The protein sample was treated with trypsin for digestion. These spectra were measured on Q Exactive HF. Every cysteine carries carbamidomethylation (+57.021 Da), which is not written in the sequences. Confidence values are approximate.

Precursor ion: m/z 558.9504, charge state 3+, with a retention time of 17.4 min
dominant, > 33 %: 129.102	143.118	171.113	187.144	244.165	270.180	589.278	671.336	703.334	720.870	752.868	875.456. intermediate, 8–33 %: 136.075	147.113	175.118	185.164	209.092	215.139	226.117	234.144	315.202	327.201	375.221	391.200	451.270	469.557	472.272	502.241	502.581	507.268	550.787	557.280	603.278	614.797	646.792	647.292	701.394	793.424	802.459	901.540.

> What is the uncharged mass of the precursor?
Multiplying (m/z − 1.00728) by 3 gives a neutral mass of 1673.829 Da.

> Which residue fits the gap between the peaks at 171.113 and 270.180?
Difference 99.067, in line with valine (V) (residue mass 99.068).

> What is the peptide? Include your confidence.
GLVLDHGSRHPDM[+15.9949]PK
Reliability: very high

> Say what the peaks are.
  129.10 y1-18
  143.12 a2
  147.11 y1
  171.11 b2
  244.17 y2
  270.18 b3
  327.20 y3-64
  391.20 y3
  557.28 y10-64(2+)
  589.28 y10(2+)
  603.28 y5
  614.80 y11-64(2+)
  646.79 y11(2+)
  647.29 y11(2+) iso1
  671.34 y12-64(2+)
  703.33 y12(2+)
  720.87 y13-64(2+)
  752.87 y13(2+)

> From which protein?
T-complex protein 1 subunit zeta (100116924, A0A7M7G7V0), residues 209 to 223.

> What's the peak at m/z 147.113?
For m/z 147.113, the assignment is y1: the last residue (K), charge 1+.

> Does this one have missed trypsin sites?
1, on the C-terminal side of R9.

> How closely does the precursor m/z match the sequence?
Theoretical m/z = 558.9509, thus error = -0.8 ppm.